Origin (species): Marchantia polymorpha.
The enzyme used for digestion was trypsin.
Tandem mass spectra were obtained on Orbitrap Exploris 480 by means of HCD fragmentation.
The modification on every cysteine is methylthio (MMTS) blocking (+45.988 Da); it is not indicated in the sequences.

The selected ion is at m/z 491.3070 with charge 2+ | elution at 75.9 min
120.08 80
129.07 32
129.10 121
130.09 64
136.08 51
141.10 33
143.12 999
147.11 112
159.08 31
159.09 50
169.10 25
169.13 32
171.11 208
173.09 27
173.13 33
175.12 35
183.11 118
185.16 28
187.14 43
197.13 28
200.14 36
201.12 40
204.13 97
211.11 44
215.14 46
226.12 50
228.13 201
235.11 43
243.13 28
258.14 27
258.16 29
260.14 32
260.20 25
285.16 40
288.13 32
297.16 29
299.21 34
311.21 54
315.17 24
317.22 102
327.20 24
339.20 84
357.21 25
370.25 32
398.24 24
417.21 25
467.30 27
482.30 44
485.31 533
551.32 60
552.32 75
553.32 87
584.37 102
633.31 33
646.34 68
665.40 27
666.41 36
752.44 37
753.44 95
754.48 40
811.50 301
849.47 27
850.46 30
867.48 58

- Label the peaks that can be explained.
  147.11 = y1 | 260.20 = y2 | 317.22 = y3 | 485.31 = y5 | 584.37 = y6 | 754.48 = y8 | 811.50 = y9 | 171.11 = b2 | 228.13 = b3 | 285.16 = b4 | 398.24 = b5 | 665.40 = b8 | 129.10 = y1-18 | 130.09 = y1-17 | 299.21 = y3-18 | 370.25 = y4-18 | 143.12 = a2 | 200.14 = a3 | 482.30 = prec-18^2 | 129.07 = internal-AG | 141.10 = internal-PA-28 | 169.10 = internal-PA | 169.13 = internal-VP-28 | 197.13 = internal-VP | 226.12 = internal-PAG | 327.20 = internal-GGLV | 339.20 = internal-PAGL

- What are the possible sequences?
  {"GIGGLVPAGLK": "confident"}

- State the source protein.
  Protein kinase domain-containing protein (Mp_1g19400, A0AAF6ARW1), residues 204 to 214; number of other genes with the same peptide: 1.

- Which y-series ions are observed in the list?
  y1, y2, y3, y5, y6, y8 and y9.

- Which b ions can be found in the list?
  b2, b3, b4, b5 and b8.

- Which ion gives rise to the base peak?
  The peak at m/z 143.12 is assigned to a2, which represents the first 2 residues (GI), charge 1+, minus CO.